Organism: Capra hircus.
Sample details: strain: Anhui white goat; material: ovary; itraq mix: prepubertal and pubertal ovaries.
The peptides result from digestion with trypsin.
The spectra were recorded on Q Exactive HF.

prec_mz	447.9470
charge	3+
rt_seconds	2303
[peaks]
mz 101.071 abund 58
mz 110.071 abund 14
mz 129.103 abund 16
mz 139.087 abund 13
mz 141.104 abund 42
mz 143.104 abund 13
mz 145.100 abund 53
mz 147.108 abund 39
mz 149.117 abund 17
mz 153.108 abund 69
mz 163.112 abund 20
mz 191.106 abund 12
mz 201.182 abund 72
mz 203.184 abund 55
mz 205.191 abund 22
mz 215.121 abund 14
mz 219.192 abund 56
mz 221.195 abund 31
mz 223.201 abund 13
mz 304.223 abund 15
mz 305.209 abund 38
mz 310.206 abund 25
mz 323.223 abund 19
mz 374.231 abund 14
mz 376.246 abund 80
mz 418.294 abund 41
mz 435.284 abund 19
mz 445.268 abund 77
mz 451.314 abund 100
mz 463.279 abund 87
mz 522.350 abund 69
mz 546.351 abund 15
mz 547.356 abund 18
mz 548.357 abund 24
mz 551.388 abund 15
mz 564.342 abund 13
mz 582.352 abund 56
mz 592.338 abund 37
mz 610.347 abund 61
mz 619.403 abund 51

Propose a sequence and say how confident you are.
1) (+304.21)-ASFLPAK(+304.21), near certain

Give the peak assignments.
451.314 → y1
463.279 → b2
376.246 → b1
445.268 → b2-H2O
522.350 → y2
610.347 → b3
582.352 → a3
619.403 → y3
305.209 → whole tag
592.338 → b3-H2O
310.206 → y3^2
435.284 → a2

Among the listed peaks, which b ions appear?
b1, b2 and b3.

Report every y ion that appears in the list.
y1, y2 and y3.

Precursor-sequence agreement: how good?
theoretical_mz=447.9499; error=-6.4 ppm.